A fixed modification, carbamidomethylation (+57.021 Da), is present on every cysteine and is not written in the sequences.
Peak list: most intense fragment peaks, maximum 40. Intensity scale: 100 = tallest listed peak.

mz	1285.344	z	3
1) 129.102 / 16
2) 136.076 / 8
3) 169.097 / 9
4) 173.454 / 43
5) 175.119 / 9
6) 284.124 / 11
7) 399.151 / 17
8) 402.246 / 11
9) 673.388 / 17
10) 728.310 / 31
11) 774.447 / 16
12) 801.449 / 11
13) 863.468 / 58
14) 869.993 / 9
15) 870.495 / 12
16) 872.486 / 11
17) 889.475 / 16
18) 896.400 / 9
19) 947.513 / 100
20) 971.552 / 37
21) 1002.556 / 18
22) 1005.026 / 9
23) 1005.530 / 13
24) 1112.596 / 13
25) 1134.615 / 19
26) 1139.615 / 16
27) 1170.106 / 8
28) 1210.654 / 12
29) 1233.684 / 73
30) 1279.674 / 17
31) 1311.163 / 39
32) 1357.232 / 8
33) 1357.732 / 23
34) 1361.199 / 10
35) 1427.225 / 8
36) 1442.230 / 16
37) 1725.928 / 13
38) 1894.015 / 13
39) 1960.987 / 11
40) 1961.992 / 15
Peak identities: 175.119 -> y1 +R, 402.246 -> y3 +LN, 774.447 -> y7, 889.475 -> y8 +D, 1002.556 -> y9 +L, 1139.615 -> y10 +H, 1210.654 -> y11 +A, 1357.732 -> y12 +F, 1725.928 -> y16, 863.468 -> y16^2, 1894.015 -> y18 +PA, 947.513 -> y18^2, 1005.026 -> y19^2 +D, 1311.163 -> y25^2, 1442.230 -> y27^2 +YV, 673.388 -> b7, 801.449 -> b8 +Q, 872.486 -> b9 +A, 971.552 -> b10 +V, 1134.615 -> b11 +Y, 1233.684 -> b12 +V, 1960.987 -> b19, 169.097 -> b2-NH3, 284.124 -> int(PAD), 399.151 -> int(PADD), 136.076 -> imm Y, 1005.530 -> y19^2 13C, 1961.992 -> b19 13C
Assignment: KGSITSVQAVYVPADDLTDPAPATVFAHLDATTVLNR - good, 90%
Mods: none; Matched intensity: 77%; Cleavages seen: 17 of 36; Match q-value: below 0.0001; Residues whose order the peaks leave open: K1-V7, P13-T18, P20-A21, P22-V25, A31-V34, L35-N36

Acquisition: Organisms in this study: Sulfurospirillum multivorans and Sulfurospirillum cavolei NBRC 109482. Recorded for this sample: material: cells; extract: crude extract, short SDS gel cleanup. The digest was prepared with trypsin. Peptides were fragmented with HCD and the spectra were recorded on Orbitrap Fusion.